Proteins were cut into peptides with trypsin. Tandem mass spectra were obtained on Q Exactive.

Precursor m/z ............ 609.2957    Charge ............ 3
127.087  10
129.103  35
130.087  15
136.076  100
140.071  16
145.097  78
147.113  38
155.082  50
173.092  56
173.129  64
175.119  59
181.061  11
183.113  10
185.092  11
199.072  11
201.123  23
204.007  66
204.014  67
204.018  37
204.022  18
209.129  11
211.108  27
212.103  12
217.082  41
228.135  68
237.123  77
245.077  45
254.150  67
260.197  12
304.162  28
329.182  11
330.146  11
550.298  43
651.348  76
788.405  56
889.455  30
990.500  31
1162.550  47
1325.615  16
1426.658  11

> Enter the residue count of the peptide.
The peptide has 16 residues.

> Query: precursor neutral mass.
1824.865 Da; that is (m/z − 1.00728) times 3.

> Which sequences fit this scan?
ATVQTYGDTTHTFVER
Confidence: very high
Other possibilities: none in contention

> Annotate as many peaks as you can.
136.08: immonium Y, 145.10: a2, 155.08: b2-18, 173.09: b2, 173.13: internal TV-28, 175.12: y1, 183.11: internal TV-18, 199.07: internal DT-18, 201.12: internal TV, 217.08: internal DT, 228.14: internal VQ, 254.15: b3-18, 304.16: y2, 329.18: internal TVQ, 550.30: y4, 651.35: y5, 788.41: y6, 889.46: y7, 990.50: y8, 1162.55: y10, 1325.62: y11, 1426.66: y12